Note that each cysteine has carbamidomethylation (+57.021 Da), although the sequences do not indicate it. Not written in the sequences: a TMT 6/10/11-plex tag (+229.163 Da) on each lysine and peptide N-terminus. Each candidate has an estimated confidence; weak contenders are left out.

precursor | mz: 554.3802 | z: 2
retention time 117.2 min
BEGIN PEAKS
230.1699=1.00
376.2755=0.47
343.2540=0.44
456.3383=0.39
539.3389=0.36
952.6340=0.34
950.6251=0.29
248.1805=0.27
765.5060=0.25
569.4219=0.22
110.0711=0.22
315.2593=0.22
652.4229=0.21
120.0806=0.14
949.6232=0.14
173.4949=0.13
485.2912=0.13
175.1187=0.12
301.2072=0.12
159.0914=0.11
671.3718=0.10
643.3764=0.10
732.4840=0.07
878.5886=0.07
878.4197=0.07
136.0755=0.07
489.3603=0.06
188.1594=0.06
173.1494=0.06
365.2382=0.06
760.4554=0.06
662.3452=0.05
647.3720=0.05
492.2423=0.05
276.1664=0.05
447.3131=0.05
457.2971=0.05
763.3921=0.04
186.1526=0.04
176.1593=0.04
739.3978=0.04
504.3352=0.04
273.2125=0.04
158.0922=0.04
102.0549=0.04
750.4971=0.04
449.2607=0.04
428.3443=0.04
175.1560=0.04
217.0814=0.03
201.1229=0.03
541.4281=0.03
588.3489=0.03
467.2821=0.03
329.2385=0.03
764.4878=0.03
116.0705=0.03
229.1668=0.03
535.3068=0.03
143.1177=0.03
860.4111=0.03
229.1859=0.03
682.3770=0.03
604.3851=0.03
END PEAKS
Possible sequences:
1. LLLLPPGR (50%)
2. LLLPLGPR (10%)
3. something unlisted (40%)
Neutral mass: 1106.746 Da
Peak assignments (first sequence): 158.09 y1-NH3, 175.12 y1, 230.17 cleaved tag, 315.26 a1, 343.25 b1, 428.34 a2, 456.34 b2, 541.43 a3, 569.42 b3

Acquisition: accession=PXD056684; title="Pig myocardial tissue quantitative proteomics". Species: Sus scrofa domesticus. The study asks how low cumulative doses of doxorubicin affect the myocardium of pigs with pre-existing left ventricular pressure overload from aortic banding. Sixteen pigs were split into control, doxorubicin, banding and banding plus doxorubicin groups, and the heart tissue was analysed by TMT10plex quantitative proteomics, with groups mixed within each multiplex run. Experimental condition: strain: Large White; material: myocardial tissue. Proteolysis was carried out with trypsin. The peptide ions were fragmented by HCD; the mass spectrometer was Orbitrap Fusion.